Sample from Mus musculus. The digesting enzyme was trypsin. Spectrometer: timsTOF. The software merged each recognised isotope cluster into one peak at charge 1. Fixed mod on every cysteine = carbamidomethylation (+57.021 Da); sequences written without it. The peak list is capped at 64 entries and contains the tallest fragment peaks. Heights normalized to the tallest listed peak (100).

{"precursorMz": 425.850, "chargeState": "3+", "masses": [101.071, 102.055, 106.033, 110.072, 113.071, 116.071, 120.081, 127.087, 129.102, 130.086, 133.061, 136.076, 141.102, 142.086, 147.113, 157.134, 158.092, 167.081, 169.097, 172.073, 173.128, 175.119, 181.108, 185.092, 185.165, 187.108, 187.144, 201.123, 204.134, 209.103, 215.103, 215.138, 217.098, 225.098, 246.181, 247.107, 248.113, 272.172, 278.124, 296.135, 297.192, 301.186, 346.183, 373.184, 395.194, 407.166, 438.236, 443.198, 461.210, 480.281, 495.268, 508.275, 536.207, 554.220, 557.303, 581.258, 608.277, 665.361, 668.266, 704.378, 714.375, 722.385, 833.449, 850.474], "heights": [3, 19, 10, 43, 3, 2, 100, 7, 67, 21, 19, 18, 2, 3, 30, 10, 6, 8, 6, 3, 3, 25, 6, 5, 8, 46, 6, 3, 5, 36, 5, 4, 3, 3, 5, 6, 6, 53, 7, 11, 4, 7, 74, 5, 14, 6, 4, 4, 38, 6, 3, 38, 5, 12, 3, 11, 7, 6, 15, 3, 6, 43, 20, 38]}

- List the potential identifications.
  HASEENFDGNR
Confidence: 0.99

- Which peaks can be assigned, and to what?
  imm E: 102.06
imm H: 110.07
imm F: 120.08
y(1)-NH3: 158.09
y(1): 175.12
a(2): 181.11
b(2): 209.10
b(3)-H2O: 278.12
b(3): 296.14
y(3): 346.18
b(4)-H2O: 407.17
y(4)-H2O: 443.20
y(4): 461.21
b(5)-H2O: 536.21
b(5): 554.22
y(5): 608.28
b(6): 668.27

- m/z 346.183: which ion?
  The ion y(3) accounts for m/z 346.183: the last 3 residues (GNR), charge 1+.

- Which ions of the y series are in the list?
  y1, y3, y4 and y5.